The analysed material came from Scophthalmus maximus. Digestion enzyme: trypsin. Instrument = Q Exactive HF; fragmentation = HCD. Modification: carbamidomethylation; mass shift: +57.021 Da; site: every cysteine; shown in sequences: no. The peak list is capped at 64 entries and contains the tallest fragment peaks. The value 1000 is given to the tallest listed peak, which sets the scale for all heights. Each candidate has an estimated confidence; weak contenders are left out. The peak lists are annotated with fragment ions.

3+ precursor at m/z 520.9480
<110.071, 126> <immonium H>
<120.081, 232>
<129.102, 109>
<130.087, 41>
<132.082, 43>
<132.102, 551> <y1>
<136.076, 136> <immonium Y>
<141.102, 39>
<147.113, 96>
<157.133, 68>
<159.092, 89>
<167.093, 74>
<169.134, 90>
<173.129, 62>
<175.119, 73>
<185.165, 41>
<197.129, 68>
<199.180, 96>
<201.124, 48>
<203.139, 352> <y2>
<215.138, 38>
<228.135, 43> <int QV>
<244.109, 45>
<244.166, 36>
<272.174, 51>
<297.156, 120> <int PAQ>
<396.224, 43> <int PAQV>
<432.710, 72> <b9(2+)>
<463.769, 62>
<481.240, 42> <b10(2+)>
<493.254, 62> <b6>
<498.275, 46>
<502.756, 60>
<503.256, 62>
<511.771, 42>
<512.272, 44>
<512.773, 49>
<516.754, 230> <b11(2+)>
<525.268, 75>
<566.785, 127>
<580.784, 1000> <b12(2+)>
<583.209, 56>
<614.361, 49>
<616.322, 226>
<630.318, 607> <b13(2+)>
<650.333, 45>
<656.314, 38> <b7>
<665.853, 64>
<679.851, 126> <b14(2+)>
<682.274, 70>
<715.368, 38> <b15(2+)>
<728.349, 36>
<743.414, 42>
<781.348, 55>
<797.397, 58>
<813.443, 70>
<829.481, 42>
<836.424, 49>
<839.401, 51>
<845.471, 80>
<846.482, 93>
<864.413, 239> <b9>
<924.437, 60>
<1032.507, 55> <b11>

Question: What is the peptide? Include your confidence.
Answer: {"GGGLAHYAHPAQVVAL": "confident, 99%"}

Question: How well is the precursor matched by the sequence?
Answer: The calculated m/z comes out at 520.9476, for an error of +0.8 ppm.

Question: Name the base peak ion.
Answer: At m/z 580.784 the ion is b12(2+), which denotes the first 12 residues (GGGLAHYAHPAQ), charge 2+.

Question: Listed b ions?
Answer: b6, b7, b9, b10, b11, b12, b13, b14 and b15.